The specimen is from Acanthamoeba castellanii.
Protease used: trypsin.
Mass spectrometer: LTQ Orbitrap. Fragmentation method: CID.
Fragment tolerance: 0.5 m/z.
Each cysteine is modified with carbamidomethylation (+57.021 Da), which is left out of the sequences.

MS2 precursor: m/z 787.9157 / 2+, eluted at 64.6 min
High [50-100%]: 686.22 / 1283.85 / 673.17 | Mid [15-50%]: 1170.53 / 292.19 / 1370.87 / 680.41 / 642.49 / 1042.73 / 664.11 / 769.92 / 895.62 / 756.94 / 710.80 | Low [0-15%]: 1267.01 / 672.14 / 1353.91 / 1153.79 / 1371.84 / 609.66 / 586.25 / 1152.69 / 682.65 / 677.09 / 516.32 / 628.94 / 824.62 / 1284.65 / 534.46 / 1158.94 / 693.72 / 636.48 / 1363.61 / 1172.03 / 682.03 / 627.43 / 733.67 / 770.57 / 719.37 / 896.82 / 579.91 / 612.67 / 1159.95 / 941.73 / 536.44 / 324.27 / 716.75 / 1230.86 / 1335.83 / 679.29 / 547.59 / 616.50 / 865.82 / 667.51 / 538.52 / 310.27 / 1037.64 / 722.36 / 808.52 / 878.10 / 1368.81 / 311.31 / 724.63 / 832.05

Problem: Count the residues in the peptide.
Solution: The peptide has 14 residues.

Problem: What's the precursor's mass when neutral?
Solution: First m/z − 1.00728, then × 2: 1573.817 Da.

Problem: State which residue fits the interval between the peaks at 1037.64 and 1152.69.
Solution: The difference is 115.05, which corresponds to aspartate (D), residue mass 115.03.

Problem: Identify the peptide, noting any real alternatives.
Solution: {"LVPLDATNAFQLSW": "confident, 99%"}

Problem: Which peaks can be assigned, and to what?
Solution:
b12	1283.85
b11	1170.53
y2	292.19
b13	1370.87
y5	680.41
b10	1042.73
b9	895.62
b13-NH3	1353.91
b11-NH3	1153.79
b13 iso1	1371.84
b6	609.66
y10	1152.69
y4-NH3	516.32
b8	824.62
b12 iso1	1284.65
b5	538.52
b3	310.27
y9	1037.64

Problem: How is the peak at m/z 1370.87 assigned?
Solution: m/z 1370.87 is identified as b13, representing the first 13 residues (LVPLDATNAFQLS), charge 1+.